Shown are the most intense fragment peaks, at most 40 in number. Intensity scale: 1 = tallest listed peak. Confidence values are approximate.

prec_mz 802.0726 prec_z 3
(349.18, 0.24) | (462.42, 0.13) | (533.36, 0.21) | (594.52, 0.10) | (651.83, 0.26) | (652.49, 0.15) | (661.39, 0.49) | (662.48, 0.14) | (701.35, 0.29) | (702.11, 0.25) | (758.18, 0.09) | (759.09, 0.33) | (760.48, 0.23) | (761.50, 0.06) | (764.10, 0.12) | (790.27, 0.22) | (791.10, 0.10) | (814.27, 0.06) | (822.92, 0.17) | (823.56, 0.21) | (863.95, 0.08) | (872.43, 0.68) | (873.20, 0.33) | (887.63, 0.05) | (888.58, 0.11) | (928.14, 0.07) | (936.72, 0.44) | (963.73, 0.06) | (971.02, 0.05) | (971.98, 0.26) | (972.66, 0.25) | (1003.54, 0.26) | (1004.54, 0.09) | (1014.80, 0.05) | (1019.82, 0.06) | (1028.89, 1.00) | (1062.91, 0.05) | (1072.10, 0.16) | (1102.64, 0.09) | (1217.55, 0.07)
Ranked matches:
* DGILHHLTNWDVDQVQAISSR | high, 99%
Precursor mass error: +1.2 ppm | Intensity explained: 74% | Bonds covered: 12 of 20 | Residues the ladder does not order: G2-T8, N9-W10, S20-R21
Assigned peaks: 349.18 y3, 462.42 y4, 533.36 y5, 594.52 b10++, 651.83 b11++, 661.39 y6, 662.48 y6 M+1, 701.35 b12++, 759.09 b13++, 760.48 y7, 761.50 y7 M+1, 764.10 y20+++, 822.92 b14++, 872.43 b15++, 887.63 b8, 888.58 y8, 936.72 b16++, 971.98 b17++, 1003.54 y9, 1004.54 y9 M+1, 1028.89 b18++, 1072.10 b19++, 1102.64 y10, 1217.55 y11

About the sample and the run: Organisms in this study: Bathymodiolus thermophilus and Bathymodiolus azoricus. Sample conditions: material: gill tissue. Peptides were generated by digestion with trypsin. Low-resolution MS/MS; allow 0.5 m/z on fragment masses.